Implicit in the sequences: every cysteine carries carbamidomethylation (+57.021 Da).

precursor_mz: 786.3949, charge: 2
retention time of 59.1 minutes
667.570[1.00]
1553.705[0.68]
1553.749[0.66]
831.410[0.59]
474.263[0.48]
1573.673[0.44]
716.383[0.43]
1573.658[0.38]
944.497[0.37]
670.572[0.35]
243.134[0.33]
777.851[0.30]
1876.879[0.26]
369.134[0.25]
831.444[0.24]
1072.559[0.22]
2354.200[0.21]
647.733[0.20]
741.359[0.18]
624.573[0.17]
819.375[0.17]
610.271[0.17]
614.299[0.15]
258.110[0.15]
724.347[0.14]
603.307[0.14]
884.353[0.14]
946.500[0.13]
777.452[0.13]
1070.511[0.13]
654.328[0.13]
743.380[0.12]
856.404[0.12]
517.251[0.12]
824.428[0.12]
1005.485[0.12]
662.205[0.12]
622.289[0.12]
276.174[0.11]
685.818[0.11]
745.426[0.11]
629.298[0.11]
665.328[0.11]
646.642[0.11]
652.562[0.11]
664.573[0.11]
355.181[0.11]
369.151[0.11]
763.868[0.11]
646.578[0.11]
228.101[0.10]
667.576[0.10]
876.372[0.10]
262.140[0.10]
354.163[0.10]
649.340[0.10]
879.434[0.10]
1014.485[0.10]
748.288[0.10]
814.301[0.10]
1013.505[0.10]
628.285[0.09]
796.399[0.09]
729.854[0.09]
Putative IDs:
#1 LEEQQLDLEGELR, probability 99%
Chemical formula: C66H110N18O26
Monoisotopic mass: 1570.7839 Da
Precursor mass error: -5.5 ppm
Intensity explained: 28%
Bond coverage: 8 of 12
Protein: MICAL like 2 (MICALL2, F6REL8)
Protein positions: 790-802
Peaks accounted for: 243.134: b2, 354.163: b3-H2O, 474.263: y4, 603.307: y5, 610.271: b5-H2O, 628.285: b5, 665.328: y11^2, 716.383: y6, 724.347: b6-NH3, 729.854: y12^2, 741.359: b6, 831.410: y7, 856.404: b7, 944.497: y8, 1072.559: y9

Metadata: Species: Bos taurus. Conditions of this sample: strain: Holstein (donor dams); material: pooled embryos; setting: developed in vivo; time: blastocyst. The protease here was trypsin. The spectra were recorded on timsTOF Pro.